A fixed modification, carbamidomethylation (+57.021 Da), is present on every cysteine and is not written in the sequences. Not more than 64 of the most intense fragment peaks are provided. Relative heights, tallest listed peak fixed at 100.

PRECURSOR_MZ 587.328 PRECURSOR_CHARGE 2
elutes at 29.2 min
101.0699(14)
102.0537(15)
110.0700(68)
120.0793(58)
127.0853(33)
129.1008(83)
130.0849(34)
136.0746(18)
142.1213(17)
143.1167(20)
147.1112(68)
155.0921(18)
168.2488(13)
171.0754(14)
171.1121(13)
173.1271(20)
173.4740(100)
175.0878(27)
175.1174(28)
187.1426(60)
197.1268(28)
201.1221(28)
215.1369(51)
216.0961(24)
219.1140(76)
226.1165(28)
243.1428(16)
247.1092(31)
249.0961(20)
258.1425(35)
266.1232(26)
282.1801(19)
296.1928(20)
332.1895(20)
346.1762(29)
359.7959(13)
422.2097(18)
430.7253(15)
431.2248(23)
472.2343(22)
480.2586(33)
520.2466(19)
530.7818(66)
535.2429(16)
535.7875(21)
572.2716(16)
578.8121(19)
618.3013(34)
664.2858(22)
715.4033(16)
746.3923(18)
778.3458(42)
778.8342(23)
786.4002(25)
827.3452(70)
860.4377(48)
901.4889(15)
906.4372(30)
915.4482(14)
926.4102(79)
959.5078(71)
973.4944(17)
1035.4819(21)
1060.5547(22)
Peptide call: ITVNKDDIQK [99%]
PTMs: none
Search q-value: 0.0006
Peak labels: {"y1-H2O": 129.1008, "y8": 959.5078, "y1": 147.1112, "y9++": 530.7818, "a2": 187.1426, "b2": 215.1369, "y7": 860.4377, "y2-NH3": 258.1425, "y5": 618.3013, "y1-NH3": 130.0849, "y8++": 480.2586, "b2-H2O": 197.1268, "b7": 786.4002, "y9": 1060.5547, "int KDDI": 472.2343, "b3-H2O": 296.1928, "p-NH3++": 578.8121, "y6": 746.3923, "y7-NH3++": 422.2097, "y7++": 430.7253, "Imm-Q": 101.0699}

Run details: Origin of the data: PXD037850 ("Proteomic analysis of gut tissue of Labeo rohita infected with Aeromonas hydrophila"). Organism(s): Labeo rohita. Conditions of this sample: material: intestine tissue; treatment: vehicle (PBS injection); time: 48 hours post infection. Digestion was done with trypsin. Acquired on Orbitrap Fusion with HCD.